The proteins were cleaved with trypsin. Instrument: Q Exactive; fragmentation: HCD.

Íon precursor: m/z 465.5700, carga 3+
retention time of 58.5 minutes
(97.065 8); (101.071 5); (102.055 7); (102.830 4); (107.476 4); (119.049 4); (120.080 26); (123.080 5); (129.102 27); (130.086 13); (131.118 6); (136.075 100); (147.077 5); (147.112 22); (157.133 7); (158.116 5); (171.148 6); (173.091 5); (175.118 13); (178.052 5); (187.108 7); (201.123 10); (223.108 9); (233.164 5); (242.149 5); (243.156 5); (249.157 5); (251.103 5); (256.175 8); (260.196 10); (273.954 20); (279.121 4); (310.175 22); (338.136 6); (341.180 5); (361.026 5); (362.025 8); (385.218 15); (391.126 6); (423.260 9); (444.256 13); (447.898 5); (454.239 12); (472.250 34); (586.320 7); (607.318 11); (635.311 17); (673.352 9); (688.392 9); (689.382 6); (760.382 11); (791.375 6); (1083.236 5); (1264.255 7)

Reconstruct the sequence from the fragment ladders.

A neutral mass of 1393.688 Da follows from the precursor at m/z 465.5700 with charge 3+.

Reading from the C-terminal end, the y series starts at water plus a proton (19.018):
y1 147.112: +128.094 = K
y2 310.175: +163.063 = Y
y3 423.260: +113.085 = L/I
y4 586.320: +163.060 = Y
y5 673.352: +87.032 = S
y6 760.382: +87.030 = S
From: last y ion; to: whole peptide (MH+); difference: 634.31 = an unread stretch

b ladder, read from the N-terminal end, beginning with a proton (1.007):
b2 256.175: +255.168 = a gap that fits R + V (order open)
b3 385.218: +129.043 = E
b4 472.250: +87.032 = S
b5 635.311: +163.061 = Y

Combined: (255.168 Da)ESYSSYLYK. These steps give only the mass of each gap. Any L could be I.

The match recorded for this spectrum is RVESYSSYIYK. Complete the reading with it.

255.168: RV, 255.170 by calculation
Total: 1393.688 Da calculated, 1393.688 Da from the precursor.

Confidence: 0.99
Annotated peaks: 147.112 y1 | 310.175 y2 | 423.260 y3 | 586.320 y4 | 673.352 y5 | 760.382 y6 | 256.175 b2 | 385.218 b3 | 472.250 b4 | 635.311 b5 | 129.102 y1-H2O | 130.086 y1-NH3 | 147.077 y2-NH3++ | 120.080 b2-NH3++ | 454.239 b4-H2O | 444.256 a4 | 607.318 a5 | 223.108 int SY-CO | 251.103 int SY | 338.136 int SYS | 102.055 imm. E | 136.075 imm. Y